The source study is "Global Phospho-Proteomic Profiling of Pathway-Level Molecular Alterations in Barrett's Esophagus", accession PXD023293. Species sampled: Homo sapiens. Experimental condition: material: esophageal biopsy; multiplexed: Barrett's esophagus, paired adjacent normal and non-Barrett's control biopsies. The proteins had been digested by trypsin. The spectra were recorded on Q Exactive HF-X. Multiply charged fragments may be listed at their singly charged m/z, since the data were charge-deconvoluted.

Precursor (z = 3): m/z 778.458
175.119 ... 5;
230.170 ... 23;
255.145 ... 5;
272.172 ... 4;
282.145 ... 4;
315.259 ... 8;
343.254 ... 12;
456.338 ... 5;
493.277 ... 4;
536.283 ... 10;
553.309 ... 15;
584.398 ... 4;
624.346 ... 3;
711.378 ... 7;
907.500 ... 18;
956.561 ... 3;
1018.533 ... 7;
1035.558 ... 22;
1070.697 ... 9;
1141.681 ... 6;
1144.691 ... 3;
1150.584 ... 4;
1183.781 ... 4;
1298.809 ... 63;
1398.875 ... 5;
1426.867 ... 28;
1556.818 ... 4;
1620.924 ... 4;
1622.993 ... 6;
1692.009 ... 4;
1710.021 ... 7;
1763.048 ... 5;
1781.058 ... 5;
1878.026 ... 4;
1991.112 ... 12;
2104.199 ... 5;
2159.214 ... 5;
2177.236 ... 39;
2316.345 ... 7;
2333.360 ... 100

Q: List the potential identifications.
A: [TMT6plex]-ILQEK[TMT6plex]LDQPVSAPPSPR (99%)

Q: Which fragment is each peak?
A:
- y1, 175.119
- whole tag, 230.170
- y2-NH3, 255.145
- y2, 272.172
- int PPS, 282.145
- a1, 315.259
- b1, 343.254
- b2, 456.338
- y5-NH3, 536.283
- y5, 553.309
- b3, 584.398
- y6, 624.346
- y7, 711.378
- y9, 907.500
- y10-NH3, 1018.533
- y10, 1035.558
- b5, 1070.697
- y11, 1150.584
- b6, 1183.781
- b7, 1298.809
- a8, 1398.875
- b8, 1426.867
- y13, 1620.924
- b10, 1622.993
- b11-H2O, 1692.009
- b11, 1710.021
- b12-H2O, 1763.048
- b12, 1781.058
- y15, 1878.026
- y16, 1991.112
- parent, 2333.360